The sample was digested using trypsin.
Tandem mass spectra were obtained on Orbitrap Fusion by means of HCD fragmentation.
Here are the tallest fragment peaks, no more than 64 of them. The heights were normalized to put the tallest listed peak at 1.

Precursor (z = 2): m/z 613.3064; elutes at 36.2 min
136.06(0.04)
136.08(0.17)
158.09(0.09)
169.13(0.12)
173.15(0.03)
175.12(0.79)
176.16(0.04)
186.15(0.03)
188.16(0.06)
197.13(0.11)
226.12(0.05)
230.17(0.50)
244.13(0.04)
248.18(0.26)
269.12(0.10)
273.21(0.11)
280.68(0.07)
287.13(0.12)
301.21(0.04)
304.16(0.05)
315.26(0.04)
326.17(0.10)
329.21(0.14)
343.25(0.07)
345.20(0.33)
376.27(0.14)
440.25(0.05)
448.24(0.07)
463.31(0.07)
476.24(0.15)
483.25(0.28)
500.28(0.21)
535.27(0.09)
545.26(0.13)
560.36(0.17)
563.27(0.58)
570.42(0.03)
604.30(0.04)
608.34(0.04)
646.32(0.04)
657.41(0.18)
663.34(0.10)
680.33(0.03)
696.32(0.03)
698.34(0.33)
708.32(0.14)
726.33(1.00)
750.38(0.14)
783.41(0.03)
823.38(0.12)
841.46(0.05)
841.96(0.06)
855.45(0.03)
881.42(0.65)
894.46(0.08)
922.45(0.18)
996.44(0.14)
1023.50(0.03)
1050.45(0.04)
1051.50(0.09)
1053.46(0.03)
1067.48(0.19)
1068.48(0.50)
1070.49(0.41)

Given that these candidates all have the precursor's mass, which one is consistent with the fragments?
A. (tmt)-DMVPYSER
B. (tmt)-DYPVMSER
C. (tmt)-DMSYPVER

(tmt)-DMSYPVER, option C.

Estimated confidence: 99%
Fragment matches:
Imm-Y	136.08
y1-NH3	158.09
PV-CO internal	169.13
y1	175.12
PV internal	197.13
whole tag	230.17
y2-NH3	287.13
y2	304.16
PVE internal	326.17
b1	345.20
a2	448.24
b2	476.24
y4-NH3	483.25
y4	500.28
a3	535.27
b3-H2O	545.26
b3	563.27
precursor-H2O²⁺	604.30
y5-NH3	646.32
y5	663.34
a4	698.34
b4-H2O	708.32
b4	726.33
y6	750.38
b5	823.38
y7	881.42
a6	894.46
b6	922.45
a7	1023.50
b7	1051.50